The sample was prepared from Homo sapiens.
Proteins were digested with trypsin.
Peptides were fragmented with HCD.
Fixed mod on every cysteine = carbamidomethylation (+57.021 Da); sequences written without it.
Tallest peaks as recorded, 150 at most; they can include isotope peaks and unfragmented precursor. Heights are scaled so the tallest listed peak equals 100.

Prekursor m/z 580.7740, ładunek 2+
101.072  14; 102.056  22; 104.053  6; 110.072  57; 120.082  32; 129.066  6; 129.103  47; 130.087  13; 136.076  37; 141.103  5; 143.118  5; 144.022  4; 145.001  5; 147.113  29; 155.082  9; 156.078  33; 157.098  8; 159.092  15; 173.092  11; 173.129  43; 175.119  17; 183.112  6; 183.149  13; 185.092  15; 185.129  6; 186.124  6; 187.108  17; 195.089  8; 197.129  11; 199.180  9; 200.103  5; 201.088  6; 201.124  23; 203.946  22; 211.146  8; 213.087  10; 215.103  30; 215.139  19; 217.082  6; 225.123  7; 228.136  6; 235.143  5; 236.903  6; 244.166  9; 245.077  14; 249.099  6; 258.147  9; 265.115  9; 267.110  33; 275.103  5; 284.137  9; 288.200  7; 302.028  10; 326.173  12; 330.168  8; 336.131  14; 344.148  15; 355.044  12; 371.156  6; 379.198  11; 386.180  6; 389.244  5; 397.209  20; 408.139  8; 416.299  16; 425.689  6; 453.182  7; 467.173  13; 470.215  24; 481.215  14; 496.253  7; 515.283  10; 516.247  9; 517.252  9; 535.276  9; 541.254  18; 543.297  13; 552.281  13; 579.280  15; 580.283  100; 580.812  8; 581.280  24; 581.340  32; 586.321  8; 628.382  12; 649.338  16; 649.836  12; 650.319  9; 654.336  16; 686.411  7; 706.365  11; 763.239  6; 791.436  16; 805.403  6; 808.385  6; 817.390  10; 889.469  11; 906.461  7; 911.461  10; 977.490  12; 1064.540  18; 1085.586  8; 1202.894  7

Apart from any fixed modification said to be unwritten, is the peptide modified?
No modification to report.

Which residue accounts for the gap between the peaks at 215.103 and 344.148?
The separation is 129.045, consistent with glutamate (E) at residue mass 129.043.

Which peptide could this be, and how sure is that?
VDEYLAWQH
Match probability: 99%

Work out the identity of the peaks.
Q immonium 101.072, E immonium 102.056, H immonium 110.072, Y immonium 136.076, y1 156.078, W immonium 159.092, a2 187.108, b2 215.103, y2-NH3 267.110, y2 284.137, b3 344.148, internal AWQ 386.180, internal DEY 408.139, y3 470.215, y4 541.254, y5 654.336

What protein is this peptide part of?
Glutathione S-transferase theta-1 (GSTT1, P30711), residues 95 to 103.

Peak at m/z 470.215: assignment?
The peak at m/z 470.215 is assigned to y3, which represents the last 3 residues (WQH), charge 1+.